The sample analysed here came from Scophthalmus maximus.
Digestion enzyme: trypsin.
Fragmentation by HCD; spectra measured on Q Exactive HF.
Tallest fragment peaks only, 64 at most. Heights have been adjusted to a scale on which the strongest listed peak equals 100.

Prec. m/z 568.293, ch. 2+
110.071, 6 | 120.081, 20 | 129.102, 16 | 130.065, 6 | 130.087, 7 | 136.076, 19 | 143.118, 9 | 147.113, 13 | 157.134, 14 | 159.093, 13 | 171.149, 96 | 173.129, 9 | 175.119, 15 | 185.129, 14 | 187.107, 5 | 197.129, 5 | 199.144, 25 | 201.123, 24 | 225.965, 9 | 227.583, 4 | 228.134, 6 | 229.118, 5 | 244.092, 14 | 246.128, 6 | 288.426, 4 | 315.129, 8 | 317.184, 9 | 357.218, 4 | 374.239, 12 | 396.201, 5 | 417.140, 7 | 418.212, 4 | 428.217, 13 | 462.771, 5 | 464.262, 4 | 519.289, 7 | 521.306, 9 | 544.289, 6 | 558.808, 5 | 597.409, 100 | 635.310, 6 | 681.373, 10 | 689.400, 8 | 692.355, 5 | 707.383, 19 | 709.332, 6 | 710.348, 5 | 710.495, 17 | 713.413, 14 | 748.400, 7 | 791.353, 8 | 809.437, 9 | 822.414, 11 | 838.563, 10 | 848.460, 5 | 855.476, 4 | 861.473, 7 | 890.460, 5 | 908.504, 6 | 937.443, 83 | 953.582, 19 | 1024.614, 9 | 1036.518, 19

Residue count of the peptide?
9 amino acid residues.

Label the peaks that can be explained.
147.113 is y1, 374.239 is y3, 521.306 is y4, 707.383 is y5, 822.414 is y6, 937.443 is y7, 1036.518 is y8, 199.144 is b2, 129.102 is y1-H2O, 130.087 is y1-NH3, 357.218 is y3-NH3, 171.149 is a2, 417.140 is int. DDW, 120.081 is imm F, 159.093 is imm W

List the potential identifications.
VVDDWFNLK
Est. probability: 0.99

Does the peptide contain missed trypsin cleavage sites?
No site was missed.

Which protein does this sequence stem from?
Extended synaptotagmin-1-like (F2P81_011591, A0A6A4SUB9), residues 412 to 420 (other genes whose proteins hold it: 2).

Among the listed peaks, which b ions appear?
b2.

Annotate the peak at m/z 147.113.
Peak m/z 147.113 -> y1: the last residue (K), charge 1+.